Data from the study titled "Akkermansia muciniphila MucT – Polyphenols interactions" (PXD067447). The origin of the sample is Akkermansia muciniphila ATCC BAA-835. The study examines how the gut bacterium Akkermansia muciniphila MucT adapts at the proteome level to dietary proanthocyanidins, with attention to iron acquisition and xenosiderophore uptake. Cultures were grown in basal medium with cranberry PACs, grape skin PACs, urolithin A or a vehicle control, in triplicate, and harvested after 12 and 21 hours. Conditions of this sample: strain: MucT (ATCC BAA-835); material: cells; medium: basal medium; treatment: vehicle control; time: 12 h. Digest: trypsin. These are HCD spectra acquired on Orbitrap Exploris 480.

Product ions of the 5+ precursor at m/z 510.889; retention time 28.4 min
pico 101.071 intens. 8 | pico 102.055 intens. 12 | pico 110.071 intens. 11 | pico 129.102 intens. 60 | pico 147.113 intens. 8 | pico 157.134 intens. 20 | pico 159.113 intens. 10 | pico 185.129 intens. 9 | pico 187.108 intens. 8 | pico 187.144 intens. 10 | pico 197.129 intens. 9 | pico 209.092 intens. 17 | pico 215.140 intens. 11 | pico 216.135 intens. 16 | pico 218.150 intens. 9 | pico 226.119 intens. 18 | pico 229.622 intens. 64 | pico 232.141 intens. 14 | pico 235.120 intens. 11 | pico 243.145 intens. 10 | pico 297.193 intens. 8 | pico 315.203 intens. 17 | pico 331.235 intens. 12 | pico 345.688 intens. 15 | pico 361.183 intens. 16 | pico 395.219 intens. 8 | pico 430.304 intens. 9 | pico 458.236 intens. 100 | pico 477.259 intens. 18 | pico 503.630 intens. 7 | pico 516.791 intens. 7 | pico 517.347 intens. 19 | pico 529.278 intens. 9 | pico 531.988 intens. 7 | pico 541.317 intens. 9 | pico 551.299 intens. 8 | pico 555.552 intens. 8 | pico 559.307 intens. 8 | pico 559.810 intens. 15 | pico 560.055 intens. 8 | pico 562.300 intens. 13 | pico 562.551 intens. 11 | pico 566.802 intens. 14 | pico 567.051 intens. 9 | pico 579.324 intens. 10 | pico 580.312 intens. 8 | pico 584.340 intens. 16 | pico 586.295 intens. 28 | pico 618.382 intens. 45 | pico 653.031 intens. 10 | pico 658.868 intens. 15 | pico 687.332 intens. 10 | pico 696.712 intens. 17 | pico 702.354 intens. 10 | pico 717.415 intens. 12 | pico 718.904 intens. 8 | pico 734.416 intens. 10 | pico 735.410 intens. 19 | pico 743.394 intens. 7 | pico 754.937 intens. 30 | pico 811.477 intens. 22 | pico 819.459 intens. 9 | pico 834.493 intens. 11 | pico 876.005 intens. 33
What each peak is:
| m/z | ion |
|---|---|
| 102.055 | imm(E) |
| 157.134 | internal-LA-CO |
| 185.129 | internal-LA |
| 187.144 | internal-LT-CO |
| 197.129 | internal-VP |
| 215.140 | internal-LT |
| 216.135 | b2 |
| 226.119 | internal-GAP |
| 229.622 | y4²⁺ |
| 232.141 | y2 |
| 297.193 | b3-H2O |
| 315.203 | b3 |
| 361.183 | y3 |
| 458.236 | y4 |
| 503.630 | b14³⁺ |
| 529.278 | y5 |
| 541.317 | b10²⁺ |
| 584.340 | b16³⁺ |
| 586.295 | y6 |
| 735.410 | y14²⁺ |
| 754.937 | b14²⁺ |
| 811.477 | b15²⁺ |
| 876.005 | b16²⁺ |
Candidate: SKVPLKDELAKGEIIELTGAPEGR
Probability: 99%
Elemental formula: C112H192N30O37 | Calculated monoisotopic mass: 2549.4065 Da | Intensity explained: 49% | Backbone bonds with an ion: 11 of 23 | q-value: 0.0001 | Protein: Carboxyl-terminal protease (Amuc_1631, B2UM07) | Protein's organism: Akkermansia muciniphila | Observed mass: 2549.409 Da | Stretches of unproven order: S1-K2, P4-A10, K11-I14, L17-T18, G23-R24